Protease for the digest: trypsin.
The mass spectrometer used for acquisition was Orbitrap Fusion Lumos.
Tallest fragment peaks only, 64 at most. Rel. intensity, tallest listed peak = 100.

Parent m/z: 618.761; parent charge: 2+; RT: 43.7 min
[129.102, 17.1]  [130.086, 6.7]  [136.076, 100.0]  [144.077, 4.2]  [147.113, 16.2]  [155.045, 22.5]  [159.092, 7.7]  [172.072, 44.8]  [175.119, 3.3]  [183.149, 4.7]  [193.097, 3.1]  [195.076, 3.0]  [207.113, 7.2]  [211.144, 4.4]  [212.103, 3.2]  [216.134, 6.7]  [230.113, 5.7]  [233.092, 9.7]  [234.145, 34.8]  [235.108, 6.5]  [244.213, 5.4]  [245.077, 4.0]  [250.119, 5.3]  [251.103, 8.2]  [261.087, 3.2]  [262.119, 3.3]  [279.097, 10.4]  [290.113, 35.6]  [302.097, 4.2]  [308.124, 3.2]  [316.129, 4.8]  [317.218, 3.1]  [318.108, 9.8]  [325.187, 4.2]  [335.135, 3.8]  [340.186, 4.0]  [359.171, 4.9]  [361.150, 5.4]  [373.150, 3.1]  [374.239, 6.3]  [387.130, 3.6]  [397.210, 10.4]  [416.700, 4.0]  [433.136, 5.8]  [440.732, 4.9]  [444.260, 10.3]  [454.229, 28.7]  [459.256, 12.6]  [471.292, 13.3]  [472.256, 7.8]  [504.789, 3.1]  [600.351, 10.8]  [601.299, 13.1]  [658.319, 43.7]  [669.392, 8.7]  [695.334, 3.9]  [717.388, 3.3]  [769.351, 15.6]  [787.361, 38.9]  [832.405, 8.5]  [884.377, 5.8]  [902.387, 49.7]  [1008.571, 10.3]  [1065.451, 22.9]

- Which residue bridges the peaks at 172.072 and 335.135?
  Spacing 163.063 -> tyrosine (Y), residue mass 163.063.

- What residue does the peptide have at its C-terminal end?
  K = lysine.

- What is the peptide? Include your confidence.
  1. GNYDEGFGYSK, probability 0.99

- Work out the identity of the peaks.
  129.102 (y1-H2O), 130.086 (y1-NH3), 136.076 (immonium Y), 144.077 (a2), 147.113 (y1), 155.045 (b2-NH3), 172.072 (b2), 216.134 (y2-H2O), 233.092 (internal-YS-H2O), 234.145 (y2), 245.077 (internal-DE), 251.103 (internal-YS), 262.119 (internal-GFG), 279.097 (internal-YD), 290.113 (internal-GYS-H2O), 302.097 (internal-DEG), 308.124 (internal-GYS), 318.108 (b3-NH3), 335.135 (b3), 397.210 (y3), 433.136 (b4-NH3), 454.229 (y4), 601.299 (y5), 658.319 (y6), 769.351 (y7-H2O), 787.361 (y7), 884.377 (y8-H2O), 902.387 (y8), 1065.451 (y9)